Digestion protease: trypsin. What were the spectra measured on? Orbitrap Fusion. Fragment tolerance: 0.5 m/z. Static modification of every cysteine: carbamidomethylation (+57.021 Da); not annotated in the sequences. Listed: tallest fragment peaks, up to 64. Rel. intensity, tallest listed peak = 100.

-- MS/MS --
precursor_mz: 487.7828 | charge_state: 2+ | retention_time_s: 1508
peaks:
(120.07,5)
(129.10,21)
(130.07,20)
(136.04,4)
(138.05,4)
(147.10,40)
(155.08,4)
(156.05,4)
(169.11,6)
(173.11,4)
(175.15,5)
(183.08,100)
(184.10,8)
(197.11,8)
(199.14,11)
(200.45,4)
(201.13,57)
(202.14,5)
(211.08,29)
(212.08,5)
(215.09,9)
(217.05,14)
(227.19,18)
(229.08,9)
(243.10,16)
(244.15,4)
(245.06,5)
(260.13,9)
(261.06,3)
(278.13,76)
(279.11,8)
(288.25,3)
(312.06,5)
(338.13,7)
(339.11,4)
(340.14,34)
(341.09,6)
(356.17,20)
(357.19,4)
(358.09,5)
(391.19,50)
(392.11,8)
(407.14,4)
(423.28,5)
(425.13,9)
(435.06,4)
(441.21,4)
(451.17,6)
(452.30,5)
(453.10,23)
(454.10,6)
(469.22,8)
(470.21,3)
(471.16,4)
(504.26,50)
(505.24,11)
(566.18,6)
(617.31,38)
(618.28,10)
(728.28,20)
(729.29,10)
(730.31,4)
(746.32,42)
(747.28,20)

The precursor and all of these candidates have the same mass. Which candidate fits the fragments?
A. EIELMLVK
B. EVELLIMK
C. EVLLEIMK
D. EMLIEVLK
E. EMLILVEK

Candidate B: EVELLIMK. How many b and y ions does each candidate match? 4 for A, 10 for B, 7 for C, 6 for D and 5 for E.

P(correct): 0.99
Peak assignments:
278.13,y2
201.13,a2
391.19,y3
504.26,y4
746.32,y6
147.10,y1
617.31,y5
340.14,b3-H2O
211.08,b2-H2O
453.10,b4-H2O
129.10,y1-H2O
747.28,y6 isotope
505.24,y4 isotope
618.28,y5 isotope
229.08,b2
260.13,y2-H2O
392.11,y3 isotope
454.10,b4-H2O isotope
566.18,b5-H2O
358.09,b3
471.16,b4